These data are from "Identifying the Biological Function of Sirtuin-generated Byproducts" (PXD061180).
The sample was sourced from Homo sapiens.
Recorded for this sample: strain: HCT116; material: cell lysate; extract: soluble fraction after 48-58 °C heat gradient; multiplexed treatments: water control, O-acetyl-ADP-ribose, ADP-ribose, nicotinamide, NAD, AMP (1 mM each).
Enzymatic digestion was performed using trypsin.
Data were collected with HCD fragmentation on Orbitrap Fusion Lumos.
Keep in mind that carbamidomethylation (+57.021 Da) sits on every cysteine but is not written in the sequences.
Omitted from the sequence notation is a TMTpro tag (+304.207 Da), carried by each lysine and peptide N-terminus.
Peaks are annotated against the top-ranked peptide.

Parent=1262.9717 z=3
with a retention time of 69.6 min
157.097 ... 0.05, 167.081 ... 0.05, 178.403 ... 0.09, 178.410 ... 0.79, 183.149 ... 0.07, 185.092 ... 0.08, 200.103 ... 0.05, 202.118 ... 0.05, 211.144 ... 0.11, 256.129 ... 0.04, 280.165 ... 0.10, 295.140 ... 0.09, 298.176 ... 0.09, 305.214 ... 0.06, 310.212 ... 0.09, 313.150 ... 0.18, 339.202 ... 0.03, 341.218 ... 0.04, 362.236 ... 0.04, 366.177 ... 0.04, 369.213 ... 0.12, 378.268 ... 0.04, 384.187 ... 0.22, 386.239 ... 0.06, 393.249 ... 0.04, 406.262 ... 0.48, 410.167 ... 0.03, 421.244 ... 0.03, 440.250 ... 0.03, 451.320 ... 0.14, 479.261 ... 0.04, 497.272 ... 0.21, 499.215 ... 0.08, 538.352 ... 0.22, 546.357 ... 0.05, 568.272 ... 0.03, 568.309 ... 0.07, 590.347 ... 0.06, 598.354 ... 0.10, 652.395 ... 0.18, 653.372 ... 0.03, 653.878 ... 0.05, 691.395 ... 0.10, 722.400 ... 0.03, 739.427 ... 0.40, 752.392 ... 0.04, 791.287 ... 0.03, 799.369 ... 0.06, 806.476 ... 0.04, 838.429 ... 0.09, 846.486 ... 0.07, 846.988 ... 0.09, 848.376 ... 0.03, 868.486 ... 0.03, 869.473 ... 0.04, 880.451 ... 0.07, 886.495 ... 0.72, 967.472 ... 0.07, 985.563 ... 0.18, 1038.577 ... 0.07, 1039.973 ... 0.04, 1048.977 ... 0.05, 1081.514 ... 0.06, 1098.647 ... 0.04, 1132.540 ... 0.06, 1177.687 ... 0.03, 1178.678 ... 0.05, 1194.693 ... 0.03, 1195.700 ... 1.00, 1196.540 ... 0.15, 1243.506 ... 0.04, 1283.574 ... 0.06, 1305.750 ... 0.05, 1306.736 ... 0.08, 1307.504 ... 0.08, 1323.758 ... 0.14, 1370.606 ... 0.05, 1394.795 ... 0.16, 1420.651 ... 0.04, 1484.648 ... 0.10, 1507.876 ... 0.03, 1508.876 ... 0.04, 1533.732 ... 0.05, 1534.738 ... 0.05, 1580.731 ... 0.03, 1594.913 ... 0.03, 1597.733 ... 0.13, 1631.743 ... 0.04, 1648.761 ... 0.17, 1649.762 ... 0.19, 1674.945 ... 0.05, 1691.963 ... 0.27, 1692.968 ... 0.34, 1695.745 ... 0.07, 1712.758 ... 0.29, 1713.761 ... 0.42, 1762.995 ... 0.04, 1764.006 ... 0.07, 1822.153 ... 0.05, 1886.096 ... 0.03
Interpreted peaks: internal PS-CO (157.10), internal PS-H2O (167.08), internal PL-CO (183.15), internal PS (185.09), internal QA (200.10), internal PL (211.14), internal APS (256.13), internal PSL-H2O (280.17), internal PSQ-H2O (295.14), internal PSL (298.18), whole tag (305.21), internal PLV (310.21), internal PSQ (313.15), internal QPL (339.20), internal APSL (369.21), a1 (378.27), internal PSQA (384.19), b1 (406.26), y1 (451.32), internal PSLAQ (497.27), y2 (538.35), internal PSQAPS (568.27), b3 (590.35), y8++ (598.35), y3 (652.40), y9-H2O++ (653.37), b4 (691.40), y4-NH3 (722.40), y4 (739.43), b5 (838.43), y13++ (846.49), y13++ 13C (846.99), y5-H2O (868.49), y5-NH3 (869.47), y5 (886.50), b6 (967.47), y6 (985.56), b7 (1081.51), y7 (1098.65), b8-CH4SO (1132.54), y8-H2O (1177.69), y8-NH3 (1178.68), y8 (1195.70), b8 (1196.54), b9 (1283.57), y9-H2O (1305.75), y9-NH3 (1306.74), y9 (1323.76), b10 (1370.61), y10 (1394.80), b11-CH4SO (1420.65), b11 (1484.65), y11 (1507.88), y11 13C (1508.88), b12-CH4SO (1533.73), b12-CH4SO 13C (1534.74), y12 (1594.91), b12 (1597.73), b13-CH4SO (1648.76), b13-CH4SO 13C (1649.76), y13-NH3 (1674.95), y13 (1691.96), y13 13C (1692.97), b13-NH3 (1695.75), b13 (1712.76), b13 13C (1713.76), y14 (1763.00), y14 13C (1764.01)
ID: TPSTM[Oxidation]ENDSSNLDPSQAPSLAQPLVFSNSK
Reliability: 0.99
Mods: oxidation on M5
Explained intensity: 80%
Bonds covered: 26 of 29
Precursor neutral mass: 3785.893 Da
Stretches of unproven order: P2-S3, P14-Q16